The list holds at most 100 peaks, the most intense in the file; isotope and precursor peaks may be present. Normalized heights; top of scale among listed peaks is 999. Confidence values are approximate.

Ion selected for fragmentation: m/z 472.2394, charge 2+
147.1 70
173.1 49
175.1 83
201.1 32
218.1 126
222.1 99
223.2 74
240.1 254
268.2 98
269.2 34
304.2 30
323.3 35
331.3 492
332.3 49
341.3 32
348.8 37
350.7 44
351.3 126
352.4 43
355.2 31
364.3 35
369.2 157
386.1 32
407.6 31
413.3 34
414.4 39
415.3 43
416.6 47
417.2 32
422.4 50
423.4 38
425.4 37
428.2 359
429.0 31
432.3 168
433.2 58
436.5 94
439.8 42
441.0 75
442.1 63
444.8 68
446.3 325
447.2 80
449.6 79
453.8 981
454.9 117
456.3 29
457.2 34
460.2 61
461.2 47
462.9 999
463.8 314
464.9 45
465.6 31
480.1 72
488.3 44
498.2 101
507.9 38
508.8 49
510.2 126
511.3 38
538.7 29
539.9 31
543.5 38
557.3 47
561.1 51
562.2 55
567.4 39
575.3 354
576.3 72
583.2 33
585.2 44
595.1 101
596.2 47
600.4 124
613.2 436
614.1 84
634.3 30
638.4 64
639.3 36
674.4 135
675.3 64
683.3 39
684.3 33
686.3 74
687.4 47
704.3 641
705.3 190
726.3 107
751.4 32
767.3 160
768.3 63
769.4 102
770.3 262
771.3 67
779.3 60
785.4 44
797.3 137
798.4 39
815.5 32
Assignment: (pyro)-QKEEDIAK 0.99
Chemical formula: C40H66N10O16
Monoisotopic mass: 942.4658 Da
Matched intensity: 47%
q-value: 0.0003
Protein: Mitochondria-eating protein C-terminal domain-containing protein (A0A8W8KSA7)
Observed mass: 942.464 Da
Order taken from the database: Q1-K2
Fragment annotation: 147.1: y1, 201.1: y2-NH3, 218.1: y2, 222.1: b2-H2O, 240.1: b2, 331.3: y3, 369.2: b3, 446.3: y4, 447.2: y4 13C, 462.9: p-H2O++, 480.1: b4-H2O, 498.2: b4, 557.3: y5-H2O, 575.3: y5, 576.3: y5 13C, 613.2: b5, 614.1: b5 13C, 686.3: y6-H2O, 704.3: y6, 705.3: y6 13C, 726.3: b6, 769.4: a7, 779.3: b7-H2O, 797.3: b7, 798.4: b7 13C

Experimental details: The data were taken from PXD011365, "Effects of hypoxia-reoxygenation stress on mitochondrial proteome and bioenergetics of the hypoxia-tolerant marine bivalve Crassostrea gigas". The sample is from Magallana gigas. Sample conditions: material: gill mitochondria; extract: phosphoprotein-enriched mitochondrial proteins. The digesting enzyme was trypsin. The experiment used CID for fragmentation. Low-resolution MS/MS; allow 0.5 m/z on fragment masses.